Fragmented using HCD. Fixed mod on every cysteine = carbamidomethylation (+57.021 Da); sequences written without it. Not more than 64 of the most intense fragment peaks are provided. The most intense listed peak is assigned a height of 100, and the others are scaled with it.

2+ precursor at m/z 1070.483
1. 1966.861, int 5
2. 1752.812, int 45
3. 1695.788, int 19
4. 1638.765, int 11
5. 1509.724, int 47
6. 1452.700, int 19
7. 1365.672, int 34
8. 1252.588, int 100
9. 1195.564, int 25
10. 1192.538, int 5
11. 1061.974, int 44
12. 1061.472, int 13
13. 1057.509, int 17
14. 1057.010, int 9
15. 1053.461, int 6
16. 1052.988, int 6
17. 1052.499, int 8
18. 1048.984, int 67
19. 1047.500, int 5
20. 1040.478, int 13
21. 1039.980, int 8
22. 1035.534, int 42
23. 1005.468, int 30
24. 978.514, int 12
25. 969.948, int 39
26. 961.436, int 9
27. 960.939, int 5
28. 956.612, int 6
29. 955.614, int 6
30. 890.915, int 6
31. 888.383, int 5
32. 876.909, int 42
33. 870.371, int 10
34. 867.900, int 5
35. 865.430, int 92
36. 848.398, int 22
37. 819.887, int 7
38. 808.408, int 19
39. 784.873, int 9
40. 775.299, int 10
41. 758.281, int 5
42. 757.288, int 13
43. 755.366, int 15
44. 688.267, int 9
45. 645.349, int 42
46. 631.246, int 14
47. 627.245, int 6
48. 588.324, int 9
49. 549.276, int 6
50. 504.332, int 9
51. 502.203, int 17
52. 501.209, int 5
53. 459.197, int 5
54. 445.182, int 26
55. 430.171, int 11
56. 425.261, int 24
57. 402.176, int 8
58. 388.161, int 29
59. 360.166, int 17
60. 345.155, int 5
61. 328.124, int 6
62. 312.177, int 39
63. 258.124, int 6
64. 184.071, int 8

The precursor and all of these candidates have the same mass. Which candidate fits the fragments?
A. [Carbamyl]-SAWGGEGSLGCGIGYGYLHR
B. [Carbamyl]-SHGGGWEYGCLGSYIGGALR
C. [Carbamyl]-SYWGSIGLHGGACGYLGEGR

A
Tally of matched b and y ions: 29 for A, 1 for B and 1 for C.

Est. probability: 0.99
Fragment matches:
184.071,b2-H2O
258.124,internal AW
312.177,y2
360.166,a3
388.161,b3
425.261,y3
430.171,internal WGGE
445.182,b4
502.203,b5
588.324,y4
631.246,b6
645.349,y5
688.267,b7
755.366,y14++
757.288,b8-H2O
775.299,b8
808.408,y6
819.887,y15++
848.398,y16++
865.430,y7
867.900,y17-H2O++
870.371,b9-H2O
876.909,y17++
888.383,b9
960.939,y18-H2O++
961.436,y18-NH3++
969.948,y18++
978.514,y8
1005.468,y19++
1035.534,y9
1061.472,p-H2O++
1061.974,p-NH3++
1195.564,y10
1252.588,y11
1365.672,y12
1452.700,y13
1509.724,y14
1638.765,y15
1695.788,y16
1752.812,y17